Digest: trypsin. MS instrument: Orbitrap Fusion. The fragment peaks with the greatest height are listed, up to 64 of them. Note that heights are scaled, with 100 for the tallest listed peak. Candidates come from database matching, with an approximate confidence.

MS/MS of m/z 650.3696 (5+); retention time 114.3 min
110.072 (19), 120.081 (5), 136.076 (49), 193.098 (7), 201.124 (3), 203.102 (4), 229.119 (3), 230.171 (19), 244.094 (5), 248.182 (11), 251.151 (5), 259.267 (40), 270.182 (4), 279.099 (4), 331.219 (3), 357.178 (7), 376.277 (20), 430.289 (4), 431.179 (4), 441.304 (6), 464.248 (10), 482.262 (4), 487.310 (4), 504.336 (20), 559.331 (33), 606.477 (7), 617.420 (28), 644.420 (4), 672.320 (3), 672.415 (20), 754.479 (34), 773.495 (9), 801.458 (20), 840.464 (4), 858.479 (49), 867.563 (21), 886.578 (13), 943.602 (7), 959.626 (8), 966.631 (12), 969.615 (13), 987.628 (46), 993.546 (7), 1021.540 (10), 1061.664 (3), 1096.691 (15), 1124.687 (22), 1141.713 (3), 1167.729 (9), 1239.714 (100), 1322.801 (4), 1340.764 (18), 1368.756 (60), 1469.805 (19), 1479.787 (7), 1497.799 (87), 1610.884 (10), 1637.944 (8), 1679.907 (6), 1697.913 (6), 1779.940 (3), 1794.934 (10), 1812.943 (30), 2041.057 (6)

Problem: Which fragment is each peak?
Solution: y1 +K[TMT6plex] = 376.277 | y2 +Q = 504.336 | y3 +L = 617.420 | y4 +H = 754.479 | y5 +L = 867.563 | y6 +V = 966.631 | y9 +DQI = 1322.801 | y12 +SDL = 1637.944 | b3 +[TMT6plex]-K[TMT6plex]GE = 773.495 | b4 +L = 886.578 | b5 +T = 987.628 | b6 +H = 1124.687 | b7 +D = 1239.714 | b8 +E = 1368.756 | b9 +E = 1497.799 | b10 +I = 1610.884 | b11 +S = 1697.913 | b12 +D = 1812.943 | b14 +LD = 2041.057 | y2-NH3 = 487.310 | b5-H2O = 969.615 | b9-H2O = 1479.787 | b11-H2O = 1679.907 | b11-H2O²⁺ = 840.464 | b12-H2O = 1794.934 | a5 = 959.626 | a6 = 1096.691 | a8 = 1340.764 | a9 = 1469.805 | int. IS = 201.124 | int. DL = 229.119 | int. DQ = 244.094 | int. LH = 251.151 | int. LDQ = 357.178 | int. SDLD = 431.179 | imm H = 110.072 | tag ion = 230.171

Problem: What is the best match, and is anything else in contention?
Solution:
1. [TMT6plex]-K[TMT6plex]GELTHDEEISDLDQIVLHLQK[TMT6plex] | 0.99